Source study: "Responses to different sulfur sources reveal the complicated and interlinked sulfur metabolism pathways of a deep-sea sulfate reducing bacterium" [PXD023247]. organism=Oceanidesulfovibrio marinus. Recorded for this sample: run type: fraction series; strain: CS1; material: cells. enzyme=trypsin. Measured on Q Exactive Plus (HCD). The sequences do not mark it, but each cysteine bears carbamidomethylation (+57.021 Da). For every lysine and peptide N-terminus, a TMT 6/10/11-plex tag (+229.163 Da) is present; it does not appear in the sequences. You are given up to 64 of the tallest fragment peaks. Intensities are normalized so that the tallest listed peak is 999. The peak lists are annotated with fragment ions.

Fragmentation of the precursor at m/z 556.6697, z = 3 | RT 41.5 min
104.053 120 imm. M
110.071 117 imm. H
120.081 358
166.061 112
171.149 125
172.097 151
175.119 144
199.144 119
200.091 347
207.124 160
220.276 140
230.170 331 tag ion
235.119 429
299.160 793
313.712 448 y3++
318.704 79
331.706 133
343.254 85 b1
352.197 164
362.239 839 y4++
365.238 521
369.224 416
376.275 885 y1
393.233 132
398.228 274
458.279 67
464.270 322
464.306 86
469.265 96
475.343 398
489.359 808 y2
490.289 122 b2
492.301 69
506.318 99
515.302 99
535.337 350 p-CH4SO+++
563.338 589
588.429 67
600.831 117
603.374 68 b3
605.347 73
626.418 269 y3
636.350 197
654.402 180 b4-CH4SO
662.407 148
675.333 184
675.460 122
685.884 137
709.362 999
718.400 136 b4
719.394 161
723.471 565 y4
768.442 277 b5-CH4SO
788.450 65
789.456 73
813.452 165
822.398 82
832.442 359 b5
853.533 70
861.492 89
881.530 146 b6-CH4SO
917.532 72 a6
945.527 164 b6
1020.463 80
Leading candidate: LM(+15.99)LDNIPHIK
Certainty: very strong
Elemental formula: C70[13C]8H132N16[15N]2O19S
Intensity explained: 41%
Protein match: Aminodeoxyfutalosine synthase (mqnE, A0ABX6NH75)